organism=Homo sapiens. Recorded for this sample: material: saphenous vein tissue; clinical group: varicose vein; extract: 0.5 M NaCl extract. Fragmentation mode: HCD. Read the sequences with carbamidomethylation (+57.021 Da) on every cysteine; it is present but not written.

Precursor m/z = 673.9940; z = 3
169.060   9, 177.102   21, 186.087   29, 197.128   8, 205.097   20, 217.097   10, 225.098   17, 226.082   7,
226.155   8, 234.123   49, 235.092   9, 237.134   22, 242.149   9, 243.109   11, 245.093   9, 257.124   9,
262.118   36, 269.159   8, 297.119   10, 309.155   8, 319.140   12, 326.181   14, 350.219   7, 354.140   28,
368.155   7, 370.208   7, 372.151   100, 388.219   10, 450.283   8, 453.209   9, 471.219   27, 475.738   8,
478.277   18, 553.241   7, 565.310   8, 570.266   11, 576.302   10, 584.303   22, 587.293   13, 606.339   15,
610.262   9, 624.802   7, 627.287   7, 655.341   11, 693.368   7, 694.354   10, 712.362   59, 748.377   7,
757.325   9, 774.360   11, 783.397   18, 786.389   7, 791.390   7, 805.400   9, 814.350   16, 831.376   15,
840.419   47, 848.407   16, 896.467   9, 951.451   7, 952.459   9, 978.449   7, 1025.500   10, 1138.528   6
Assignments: [(177.102, "internal FG-CO"), (186.087, "internal GQ"), (205.097, "internal FG"), (225.098, "internal HS"), (226.155, "internal PK"), (235.092, "y2"), (237.134, "internal VH"), (242.149, "internal GAL"), (243.109, "internal GQG"), (257.124, "internal QGA"), (262.118, "internal GFG"), (350.219, "internal LVH"), (354.140, "y3-H2O"), (372.151, "y3"), (453.209, "y4-H2O"), (471.219, "y4"), (475.738, "y10-H2O++"), (570.266, "b5-NH3"), (584.303, "y5"), (587.293, "b5"), (627.287, "b6-NH3"), (655.341, "y6"), (694.354, "y7-H2O"), (712.362, "y7"), (774.360, "b7-NH3"), (783.397, "y8"), (791.390, "b7"), (831.376, "b8-NH3"), (840.419, "y9"), (848.407, "b8"), (951.451, "y10-NH3"), (952.459, "y10-NH3 M+1"), (978.449, "b9-NH3"), (1025.500, "y11")]
Leading candidate: [Carbamyl]-NFGPKGFGFGQGAGALVHSE
Confidence: medium, 65%
Other contenders: NFGPK[Carbamyl]GFGFGQGAGALVHSE - very low, 35%
These differ only in where the modification sits.